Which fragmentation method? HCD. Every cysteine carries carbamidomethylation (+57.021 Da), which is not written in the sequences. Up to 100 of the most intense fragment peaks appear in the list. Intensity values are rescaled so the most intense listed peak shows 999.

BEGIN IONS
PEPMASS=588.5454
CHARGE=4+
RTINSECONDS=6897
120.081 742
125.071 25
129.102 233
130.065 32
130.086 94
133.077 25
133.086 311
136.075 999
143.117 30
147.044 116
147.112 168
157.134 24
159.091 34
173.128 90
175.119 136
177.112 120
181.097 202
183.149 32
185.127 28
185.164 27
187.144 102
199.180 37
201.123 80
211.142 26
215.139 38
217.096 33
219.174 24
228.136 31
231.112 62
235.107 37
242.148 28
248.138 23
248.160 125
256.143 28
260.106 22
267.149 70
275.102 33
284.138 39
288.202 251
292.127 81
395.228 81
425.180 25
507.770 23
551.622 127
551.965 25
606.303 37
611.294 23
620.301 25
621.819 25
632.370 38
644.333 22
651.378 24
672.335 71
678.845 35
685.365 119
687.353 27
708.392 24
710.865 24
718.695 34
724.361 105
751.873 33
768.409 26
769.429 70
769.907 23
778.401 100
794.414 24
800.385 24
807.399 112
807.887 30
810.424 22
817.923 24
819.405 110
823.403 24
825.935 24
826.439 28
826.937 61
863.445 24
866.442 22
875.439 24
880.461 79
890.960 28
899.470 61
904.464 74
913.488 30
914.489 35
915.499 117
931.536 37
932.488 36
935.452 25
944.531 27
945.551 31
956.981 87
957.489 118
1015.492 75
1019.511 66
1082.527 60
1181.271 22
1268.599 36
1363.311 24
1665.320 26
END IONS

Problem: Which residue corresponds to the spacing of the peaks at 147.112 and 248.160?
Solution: It works out to 101.048, which fits threonine (T) (residue mass 101.048).

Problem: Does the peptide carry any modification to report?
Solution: None.

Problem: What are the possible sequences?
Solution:
1. YQFDFLRPQHSLFNYFTK - confident, 99%

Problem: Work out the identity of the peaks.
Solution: 136.08: imm Y | 120.08: imm F | 129.10: y1-H2O | 147.11: y1 | 248.16: y2 | 957.49: y15²⁺ 13C | 819.41: y6 | 130.09: y1-NH3 | 956.98: y15²⁺ | 395.23: y3 | 292.13: b2 | 672.34: y5 | 1019.51: y8 | 899.47: y14²⁺ | 932.49: y7 | 914.49: y7-H2O | 275.10: b2-NH3 | 826.44: y13²⁺ 13C | 890.96: y14-NH3²⁺ | 687.35: y16³⁺ | 425.18: int FNY | 825.94: y13²⁺

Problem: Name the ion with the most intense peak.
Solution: The ion imm Y accounts for m/z 136.075: the immonium ion of tyrosine.

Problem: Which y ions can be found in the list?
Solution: y1, y2, y3, y5, y6, y7, y8, y13, y14, y15 and y16.